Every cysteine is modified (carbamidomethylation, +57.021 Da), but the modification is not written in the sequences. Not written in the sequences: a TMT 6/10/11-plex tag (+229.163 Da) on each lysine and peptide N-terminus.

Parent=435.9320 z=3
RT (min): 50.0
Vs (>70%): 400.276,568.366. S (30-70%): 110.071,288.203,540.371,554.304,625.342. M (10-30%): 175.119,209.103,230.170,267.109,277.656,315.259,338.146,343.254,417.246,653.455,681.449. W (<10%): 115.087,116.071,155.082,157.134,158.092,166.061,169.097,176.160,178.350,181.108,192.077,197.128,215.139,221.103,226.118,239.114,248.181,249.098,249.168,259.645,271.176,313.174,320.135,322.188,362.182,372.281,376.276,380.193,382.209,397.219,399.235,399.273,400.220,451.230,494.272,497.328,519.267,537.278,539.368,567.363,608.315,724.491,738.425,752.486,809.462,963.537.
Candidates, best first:
  LGPALAHELR (99%)
PTMs: only the fixed ones; Formula: C56[13C]4H101N16[15N]O15; Theoretical neutral mass: 1304.7768 Da; Share of listed intensity explained: 94%; Peptide ends: one end was not made by the enzyme
Ions assigned:
y1: 175.119
y2: 288.203
y3: 417.246
y4: 554.304
y4 2+: 277.656
y5: 625.342
y5 2+: 313.174
y6: 738.425
y7: 809.462
y9: 963.537
b1: 343.254
b2: 400.276
b3: 497.328
b4: 568.366
b5: 681.449
b6: 752.486
y1-NH3: 158.092
y2-NH3: 271.176
y3-H2O: 399.235
y3-NH3: 400.220
y4-NH3: 537.278
y5-NH3: 608.315
a1: 315.259
a2: 372.281
a4: 540.371
a5: 653.455
a6: 724.491
internal GP: 155.082
internal PA: 169.097
internal AH-CO: 181.108
internal AH: 209.103
internal GPA: 226.118
internal HE-CO: 239.114
internal HE-H2O: 249.098
internal HE: 267.109
internal AHE-H2O: 320.135
internal LAH: 322.188
internal AHE: 338.146
internal HEL-H2O: 362.182
internal HEL: 380.193
internal LAHE: 451.230
H immonium: 110.071
cleaved tag: 230.170

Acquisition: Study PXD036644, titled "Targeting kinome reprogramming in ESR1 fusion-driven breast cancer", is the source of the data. Species listed for the study: Homo sapiens and Mus musculus. Proteolysis: trypsin. Instrument = LTQ Orbitrap; fragmentation = HCD.